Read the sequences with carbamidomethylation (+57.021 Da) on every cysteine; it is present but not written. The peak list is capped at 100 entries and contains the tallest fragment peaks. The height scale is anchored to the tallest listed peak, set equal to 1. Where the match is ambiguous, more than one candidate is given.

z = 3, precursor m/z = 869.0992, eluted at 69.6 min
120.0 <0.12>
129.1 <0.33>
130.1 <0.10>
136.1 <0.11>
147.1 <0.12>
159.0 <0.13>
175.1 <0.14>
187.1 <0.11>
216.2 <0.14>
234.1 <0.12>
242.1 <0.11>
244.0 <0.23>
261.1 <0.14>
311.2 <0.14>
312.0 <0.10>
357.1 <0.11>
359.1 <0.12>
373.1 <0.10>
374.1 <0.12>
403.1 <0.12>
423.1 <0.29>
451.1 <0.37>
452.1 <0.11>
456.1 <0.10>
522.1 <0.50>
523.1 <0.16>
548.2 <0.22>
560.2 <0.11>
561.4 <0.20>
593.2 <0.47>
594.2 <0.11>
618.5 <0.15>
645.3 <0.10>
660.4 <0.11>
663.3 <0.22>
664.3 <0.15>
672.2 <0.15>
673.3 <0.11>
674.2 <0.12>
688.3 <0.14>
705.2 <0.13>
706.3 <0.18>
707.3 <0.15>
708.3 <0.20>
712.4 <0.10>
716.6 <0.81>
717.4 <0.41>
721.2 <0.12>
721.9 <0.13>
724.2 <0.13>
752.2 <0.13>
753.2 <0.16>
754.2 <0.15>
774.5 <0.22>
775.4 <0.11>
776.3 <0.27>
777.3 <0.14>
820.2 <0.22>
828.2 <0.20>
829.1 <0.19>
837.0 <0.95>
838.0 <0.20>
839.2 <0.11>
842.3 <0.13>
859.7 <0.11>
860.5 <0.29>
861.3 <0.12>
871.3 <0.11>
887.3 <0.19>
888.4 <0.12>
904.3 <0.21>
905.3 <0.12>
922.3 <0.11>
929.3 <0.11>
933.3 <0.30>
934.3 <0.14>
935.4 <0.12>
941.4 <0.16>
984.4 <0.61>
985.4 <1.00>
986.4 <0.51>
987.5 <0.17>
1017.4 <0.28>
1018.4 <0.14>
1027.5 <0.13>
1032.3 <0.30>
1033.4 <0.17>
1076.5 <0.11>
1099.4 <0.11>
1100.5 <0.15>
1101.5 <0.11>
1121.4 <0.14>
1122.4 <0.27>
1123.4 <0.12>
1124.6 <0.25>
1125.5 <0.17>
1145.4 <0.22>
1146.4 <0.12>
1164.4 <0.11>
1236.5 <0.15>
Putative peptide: KLDVTDQEGIDNLM[Oxidation]LQIDGTENK
ID confidence: 99%
Other contenders: none found
Molecular formula: C108H181N29O43S
Precursor error: +6.5 ppm
Matched intensity: 18%
Cleavages seen: 13 of 22
Precursor neutral mass: 2604.276 Da
Order not shown by the fragments: K1-L2, T5-D6, Q7-E8, G9-L13, G19-E21
Identified fragments: 129.1 (y1-H2O), 147.1 (y1), 242.1 (b2), 244.0 (y2-NH3), 261.1 (y2), 357.1 (b3), 373.1 (y3-NH3), 456.1 (b4), 548.2 (y5), 663.3 (y6), 672.2 (b6), 776.3 (y7), 777.3 (y7 iso1), 887.3 (y8-NH3), 888.4 (y8-NH3 iso1), 904.3 (y8), 905.3 (y8 iso1), 929.3 (b8), 1017.4 (y9), 1018.4 (y9 iso1), 1164.4 (y10)

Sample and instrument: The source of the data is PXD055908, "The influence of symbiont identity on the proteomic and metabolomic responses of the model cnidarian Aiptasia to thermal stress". The biological source of the sample is Exaiptasia diaphana. Sample details: material: host tissue fraction (symbionts removed). The proteins were cleaved with trypsin. Run on Orbitrap Fusion Lumos, fragmented with HCD. Fragments were measured at unit resolution, so match them within 0.5 m/z.